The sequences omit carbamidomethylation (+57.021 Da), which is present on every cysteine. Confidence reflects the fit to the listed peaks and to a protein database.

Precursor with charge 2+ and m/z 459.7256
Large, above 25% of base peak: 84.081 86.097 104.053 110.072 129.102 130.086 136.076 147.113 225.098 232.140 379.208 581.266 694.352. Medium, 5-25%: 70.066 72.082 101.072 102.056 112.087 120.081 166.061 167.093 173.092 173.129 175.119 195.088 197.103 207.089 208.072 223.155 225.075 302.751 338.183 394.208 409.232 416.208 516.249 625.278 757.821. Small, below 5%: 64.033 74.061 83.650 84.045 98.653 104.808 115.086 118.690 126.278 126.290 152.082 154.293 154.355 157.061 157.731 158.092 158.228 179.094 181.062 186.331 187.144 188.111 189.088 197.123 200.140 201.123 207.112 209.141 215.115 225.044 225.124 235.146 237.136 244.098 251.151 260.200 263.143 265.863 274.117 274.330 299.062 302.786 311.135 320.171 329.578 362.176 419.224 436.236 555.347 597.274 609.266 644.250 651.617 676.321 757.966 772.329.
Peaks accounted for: {"immonium L/I": 86.097, "immonium H": 110.072, "immonium R-NH3": 112.087, "immonium F": 120.081, "y1-NH3": 158.092, "internal LS-CO": 173.129, "y1": 175.119, "a2": 197.103, "internal LS": 201.123, "b2-H2O": 207.089, "y2-NH3": 215.115, "internal HL-CO": 223.155, "b2": 225.098, "y2": 232.140, "internal HL": 251.151, "b3-H2O": 320.171, "b3": 338.183, "y3": 379.208, "y7++": 416.208, "y5": 581.266, "y6": 694.352}
Possible sequences:
#1 SHLSDFGR [99%]
Calculated monoisotopic mass: 917.4355 Da
Explained intensity: 47%
Cleavages seen: 6 of 7
Source protein: NADH dehydrogenase [ubiquinone] iron-sulfur protein 3, mitochondrial (ND-30, Q9VZU4)
Position in protein: 58-65

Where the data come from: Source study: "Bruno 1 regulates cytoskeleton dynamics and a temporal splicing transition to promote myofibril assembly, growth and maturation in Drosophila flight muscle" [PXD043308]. Organism: Drosophila melanogaster. Sample details: material: flight muscle. For digestion, trypsin was used. The instrument was Q Exactive HF, and the fragmentation method was HCD.